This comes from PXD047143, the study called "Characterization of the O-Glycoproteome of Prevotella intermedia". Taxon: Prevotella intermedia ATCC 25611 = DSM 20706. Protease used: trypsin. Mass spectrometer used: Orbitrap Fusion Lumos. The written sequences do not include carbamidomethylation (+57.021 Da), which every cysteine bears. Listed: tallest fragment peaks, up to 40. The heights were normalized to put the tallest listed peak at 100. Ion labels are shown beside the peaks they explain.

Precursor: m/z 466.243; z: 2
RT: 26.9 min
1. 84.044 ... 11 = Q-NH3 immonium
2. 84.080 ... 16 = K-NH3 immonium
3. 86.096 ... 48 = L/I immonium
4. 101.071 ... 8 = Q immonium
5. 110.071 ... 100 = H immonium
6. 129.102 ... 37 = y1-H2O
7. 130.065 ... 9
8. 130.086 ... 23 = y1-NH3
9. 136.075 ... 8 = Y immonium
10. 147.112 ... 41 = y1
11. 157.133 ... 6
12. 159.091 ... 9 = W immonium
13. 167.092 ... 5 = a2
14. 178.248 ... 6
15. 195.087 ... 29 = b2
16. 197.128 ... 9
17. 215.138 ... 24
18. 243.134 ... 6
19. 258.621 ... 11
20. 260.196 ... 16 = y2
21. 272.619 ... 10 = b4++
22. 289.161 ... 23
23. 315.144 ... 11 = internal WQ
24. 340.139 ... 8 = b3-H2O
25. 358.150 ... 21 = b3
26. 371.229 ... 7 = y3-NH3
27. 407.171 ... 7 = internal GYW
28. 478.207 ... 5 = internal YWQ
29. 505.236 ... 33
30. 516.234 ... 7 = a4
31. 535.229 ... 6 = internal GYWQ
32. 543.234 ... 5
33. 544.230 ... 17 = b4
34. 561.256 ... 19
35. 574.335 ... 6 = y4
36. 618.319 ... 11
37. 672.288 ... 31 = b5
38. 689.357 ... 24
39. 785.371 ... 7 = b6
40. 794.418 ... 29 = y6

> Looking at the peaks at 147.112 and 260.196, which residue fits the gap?
Gap of 113.084 observed, consistent with residue mass 113.084 for leucine or isoleucine (L/I).

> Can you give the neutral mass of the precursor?
The m/z less the proton mass (1.00728), all multiplied by 2, is 930.471 Da.

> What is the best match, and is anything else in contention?
HGYWQLK, probability 0.99